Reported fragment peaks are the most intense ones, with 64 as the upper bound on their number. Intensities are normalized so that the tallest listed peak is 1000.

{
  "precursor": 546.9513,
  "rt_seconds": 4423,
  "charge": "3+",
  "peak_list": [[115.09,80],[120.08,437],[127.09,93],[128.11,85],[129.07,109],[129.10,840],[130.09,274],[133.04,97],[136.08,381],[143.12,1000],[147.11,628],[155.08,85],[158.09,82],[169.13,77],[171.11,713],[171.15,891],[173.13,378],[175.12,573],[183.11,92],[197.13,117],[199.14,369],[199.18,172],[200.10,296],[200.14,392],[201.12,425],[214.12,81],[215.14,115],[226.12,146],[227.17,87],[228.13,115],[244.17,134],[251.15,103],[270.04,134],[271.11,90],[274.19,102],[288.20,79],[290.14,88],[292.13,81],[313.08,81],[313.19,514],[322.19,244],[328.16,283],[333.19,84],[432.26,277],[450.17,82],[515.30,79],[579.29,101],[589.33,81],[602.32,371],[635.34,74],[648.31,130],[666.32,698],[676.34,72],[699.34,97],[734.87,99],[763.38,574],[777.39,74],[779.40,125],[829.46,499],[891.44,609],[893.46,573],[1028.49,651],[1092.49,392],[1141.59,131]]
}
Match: VAAGAQIHQSLLC[Carbamidomethyl]DR
ID confidence: 99%
Modifications: carbamidomethylation on C13; Molecular formula: C68H115N23O22S; Theoretical neutral mass: 1637.8308 Da; Backbone bonds with an ion: 10 of 14; Protein's organism: Mus musculus
Ion assignments: y1 175.12 | y2 290.14 | y3 450.17 | y5 676.34 | y6 763.38 | y7 891.44 | y8 1028.49 | y9 1141.59 | y12^2 699.34 | y13^2 734.87 | b2 171.11 | y1-NH3 158.09 | a2 143.12 | int AAG 200.10 | int AQI 313.19 | int AGAQ 328.16 | Imm-C(cam) 133.04

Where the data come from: Taxon: Mus musculus. Recorded for this sample: material: whole brain lysate immunoprecipitate; treatment: anti-Gαo IP, GTPγS; dose: 100 µM nucleotide; extract: gel plug in-gel tryptic digest. Digestion of the proteins employed trypsin. Instrument: Q Exactive Plus; fragmentation: HCD.